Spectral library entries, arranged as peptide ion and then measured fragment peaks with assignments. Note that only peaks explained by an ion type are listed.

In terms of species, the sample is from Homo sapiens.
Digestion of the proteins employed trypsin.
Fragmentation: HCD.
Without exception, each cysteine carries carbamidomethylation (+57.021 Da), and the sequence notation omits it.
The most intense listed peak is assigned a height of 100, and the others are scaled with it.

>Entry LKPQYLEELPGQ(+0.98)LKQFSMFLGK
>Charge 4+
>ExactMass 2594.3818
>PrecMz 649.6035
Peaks
101.07 [7] Imm-Q
102.05 [12] Imm-E
120.08 [78] Imm-F
129.10 [88] y1-H2O
130.09 [6] y1-NH3
136.08 [11] Imm-Y
147.11 [13] y1
155.08 [11] int PG
186.12 [7] y2-H2O
204.13 [35] y2
215.14 [6] int LE-CO
226.12 [19] int PQ
242.18 [17] b2
243.13 [5] int LE
259.09 [7] int EE
284.12 [19] int PGQ(+0.98)
317.22 [15] y3
389.18 [15] int PQY
397.21 [13] int ELPG
464.29 [9] y4
494.60 [37] y13+++
502.26 [10] int PQYL
525.30 [9] int PGQ(+0.98)LK
595.33 [6] y5
682.36 [12] y6
692.86 [18] y12++
732.38 [5] y13-H2O++
732.88 [6] y13-NH3++
741.39 [100] y13++
760.34 [17] int PQYLEE
797.93 [6] y14++
829.42 [14] y7
872.48 [6] b7
926.97 [5] y16++
957.48 [12] y8
984.51 [5] b8-NH3
1001.52 [37] b8
1085.58 [8] y9
1114.61 [5] b9
Match probability: 99%

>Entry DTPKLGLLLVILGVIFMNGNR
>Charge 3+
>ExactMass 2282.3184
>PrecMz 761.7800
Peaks
120.08 [14] Imm-F
143.12 [5] int LG-CO
171.11 [4] int LG
175.12 [10] y1
185.16 [7] int LV-CO
189.09 [3] a2
199.18 [6] int LL-CO
213.16 [6] int LV
217.08 [6] b2
227.18 [6] int LL
270.18 [5] int LGV
284.20 [11] int LGL
346.18 [8] y3
419.76 [5] b8++
460.23 [18] y4
467.30 [4] b9-H2O++
476.30 [29] b9++
509.34 [5] int PKLGL
525.83 [37] b10++
582.37 [18] b11++
591.27 [31] y5
622.43 [14] int PKLGLL
638.92 [5] b12++
667.43 [11] b13++
721.32 [8] y6-NH3
725.42 [5] b7
738.33 [68] y6
838.50 [26] b8
851.42 [52] y7
950.49 [23] y8
990.49 [10] y9-NH3
1007.51 [100] y9
1032.65 [5] b10-H2O
1050.65 [43] b10
1120.60 [23] y10
1233.68 [8] y11
Match probability: 99%

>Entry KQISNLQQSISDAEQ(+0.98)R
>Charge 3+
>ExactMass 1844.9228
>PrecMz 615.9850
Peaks
101.07 [26] Imm-Q
102.06 [13] Imm-E
175.12 [41] y1
304.16 [14] y2
342.71 [12] b6++
370.25 [14] b3
504.24 [23] y4
571.32 [24] b5
619.27 [14] y5
684.41 [21] b6
706.30 [100] y6
812.46 [17] b7
819.38 [22] y7
906.42 [44] y8
1034.48 [31] y9
Match probability: 99%

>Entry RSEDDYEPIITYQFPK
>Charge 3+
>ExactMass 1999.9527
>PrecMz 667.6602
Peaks
101.07 [8] Imm-Q
102.06 [22] Imm-E
120.08 [26] Imm-F
129.10 [14] y1-H2O
130.09 [8] y1-NH3
136.08 [45] Imm-Y
147.11 [18] y1
183.15 [37] int PI-CO
187.14 [6] int IT-CO
197.13 [5] int IT-H2O
211.14 [24] int PI
215.14 [12] int IT
226.16 [5] y2-H2O
227.10 [5] int EP
244.17 [23] y2
292.13 [7] int YQ
373.18 [5] b3
391.23 [12] y3
393.18 [9] int TYQ
488.21 [10] b4
519.29 [5] y4
553.81 [9] y9++
554.32 [10] y9++ M+1
603.24 [51] b5
682.36 [19] y5
766.30 [36] b6
783.40 [38] y6
867.34 [18] a7
895.34 [100] b7
896.49 [47] y7
1009.57 [8] y8
1105.48 [17] b9
Match probability: 99%

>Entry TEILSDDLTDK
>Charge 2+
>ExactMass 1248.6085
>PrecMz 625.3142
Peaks
102.06 [21] Imm-E
129.10 [55] y1-H2O
130.09 [20] y1-NH3
147.11 [37] y1
203.10 [41] a2
231.10 [100] b2
262.14 [6] y2
312.15 [22] int DLT-H2O
330.17 [28] int DLT
344.18 [23] b3
363.19 [7] y3
591.30 [7] y5
706.32 [6] y6
793.36 [49] y7
906.45 [50] y8
988.47 [6] b9
1019.53 [37] y9
Match probability: 99%

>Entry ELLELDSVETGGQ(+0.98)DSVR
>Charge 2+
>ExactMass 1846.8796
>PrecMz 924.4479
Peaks
175.12 [8] y1
215.14 [51] a2
243.13 [100] b2
338.21 [17] b3-H2O
356.22 [22] b3
361.22 [20] y3
485.27 [20] b4
719.34 [45] y7
820.39 [90] y8
949.42 [90] y9
1048.49 [21] y10
1135.53 [61] y11
1250.55 [81] y12
1363.63 [24] y13
Match probability: 99%